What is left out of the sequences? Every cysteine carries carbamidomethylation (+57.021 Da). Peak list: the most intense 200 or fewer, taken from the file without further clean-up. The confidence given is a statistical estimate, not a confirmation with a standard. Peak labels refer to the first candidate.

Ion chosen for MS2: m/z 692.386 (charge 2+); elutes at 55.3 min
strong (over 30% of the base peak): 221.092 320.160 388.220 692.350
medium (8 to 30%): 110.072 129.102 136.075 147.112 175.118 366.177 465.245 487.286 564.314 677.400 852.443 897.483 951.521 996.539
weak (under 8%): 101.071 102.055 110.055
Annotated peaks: y1 at 147.112, y4 at 388.220, y5 at 487.286, y8 at 852.443, y9 at 951.521, b2 at 221.092, b3 at 320.160, b8 at 897.483, b9 at 996.539, y1-H2O at 129.102, internal DHL at 366.177, internal LVDH at 465.245, immonium H at 110.072, immonium Y at 136.075
Suggested sequence: YGVLVDHLVPGSK
Probability: 99%
Alternatives: none close
Calculated mass: 1382.7558 Da; Bonds covered: 7 of 12; Observed mass: 1382.757 Da; Order not fixed by the main ion series: Y1-G2, D6-L8, P10-S12

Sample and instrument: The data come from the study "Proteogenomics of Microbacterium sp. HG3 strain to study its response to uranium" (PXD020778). The sample originates from Microbacterium sp. Protein cleavage by trypsin. The mass spectrometer used for acquisition was Q Exactive HF.